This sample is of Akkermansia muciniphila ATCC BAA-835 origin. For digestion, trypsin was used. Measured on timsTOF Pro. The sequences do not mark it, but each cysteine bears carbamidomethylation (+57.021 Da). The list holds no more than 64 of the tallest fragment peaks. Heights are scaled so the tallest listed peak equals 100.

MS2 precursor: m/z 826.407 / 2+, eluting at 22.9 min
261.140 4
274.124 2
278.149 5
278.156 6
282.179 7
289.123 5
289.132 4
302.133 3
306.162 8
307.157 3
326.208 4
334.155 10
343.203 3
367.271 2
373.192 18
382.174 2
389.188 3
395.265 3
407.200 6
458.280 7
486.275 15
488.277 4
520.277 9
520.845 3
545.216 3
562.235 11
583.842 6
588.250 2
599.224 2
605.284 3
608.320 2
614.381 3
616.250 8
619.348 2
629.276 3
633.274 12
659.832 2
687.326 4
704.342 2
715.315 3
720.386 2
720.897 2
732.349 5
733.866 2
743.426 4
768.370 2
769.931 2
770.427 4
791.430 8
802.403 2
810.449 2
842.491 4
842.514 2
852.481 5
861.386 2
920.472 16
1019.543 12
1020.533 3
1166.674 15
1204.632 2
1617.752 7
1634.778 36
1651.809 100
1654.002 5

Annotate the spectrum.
[(278.156, "y2 +MK"), (407.200, "y3 +E"), (520.277, "y4 +L"), (619.348, "y5 +V"), (720.386, "y6 +T"), (791.430, "y7 +A"), (920.472, "y8 +E"), (1019.543, "y9 +V"), (1204.632, "y11 +NA"), (659.832, "y12^2 +N"), (334.155, "b2 +WF"), (562.235, "b4 +NN"), (633.274, "b5 +A"), (732.349, "b6 +V"), (861.386, "b7 +E"), (389.188, "y3-H2O"), (545.216, "b4-NH3"), (616.250, "b5-NH3"), (715.315, "b6-NH3"), (306.162, "a2"), (605.284, "a5"), (1651.809, "prec"), (302.133, "internal EAT")]

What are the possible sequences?
WFNNAVEATVLEMK - 99%
Probably co-isolated: LVCIPNIVEPAVLSK (2+), giving b3 373.192, b4 486.275, y6 614.381, y7 743.426, b7 810.449, y8 842.491, y11 1166.674